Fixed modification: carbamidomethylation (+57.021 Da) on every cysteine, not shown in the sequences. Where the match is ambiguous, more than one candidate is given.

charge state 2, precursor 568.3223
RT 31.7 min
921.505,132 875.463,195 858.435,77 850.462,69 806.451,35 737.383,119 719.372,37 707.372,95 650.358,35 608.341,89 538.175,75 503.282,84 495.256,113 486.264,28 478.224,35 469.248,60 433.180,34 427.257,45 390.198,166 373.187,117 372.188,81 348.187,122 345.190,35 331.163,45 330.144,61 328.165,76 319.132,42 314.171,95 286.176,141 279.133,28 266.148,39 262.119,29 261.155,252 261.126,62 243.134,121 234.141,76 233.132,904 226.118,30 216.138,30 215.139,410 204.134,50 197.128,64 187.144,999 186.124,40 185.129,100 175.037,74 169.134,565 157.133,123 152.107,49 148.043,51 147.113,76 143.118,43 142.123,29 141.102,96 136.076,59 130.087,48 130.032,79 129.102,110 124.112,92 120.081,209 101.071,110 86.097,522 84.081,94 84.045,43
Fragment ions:
187.144  a2
86.097  imm L/I
215.139  b2
120.081  imm F
286.176  b3
921.505  y8
157.133  int LA-CO
348.187  y3
243.134  int IE
737.383  y6
495.256  y4
129.102  y1-H2O
185.129  int LA
314.171  int AIE
84.081  imm K-NH3
608.341  y5
147.113  y1
850.462  y7
197.128  b2-H2O
130.087  y1-NH3
331.163  y3-NH3
427.257  int LAIE
84.045  imm E-H2O
719.372  y6-H2O
262.119  int FN
Match: TLAIELFNSK
P(correct): 99%
Modified residues: none
Molecular formula: C52H86N12O16
Calculated monoisotopic mass: 1134.6285 Da
Error: +1.4 ppm
Explained intensity: 49%
Bonds covered: 7 of 9
Neutral mass: 1134.630 Da

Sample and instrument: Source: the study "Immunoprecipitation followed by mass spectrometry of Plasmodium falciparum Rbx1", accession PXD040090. Origin (species): Plasmodium falciparum 3D7. Sample conditions: genotype: episomal PfRbx1-myc expression; treatment: Myc-Trap immunoprecipitation; extract: anti-Myc immunoprecipitate eluate. Protein digestion was performed with trypsin. Which instrument and fragmentation? Q Exactive HF and HCD.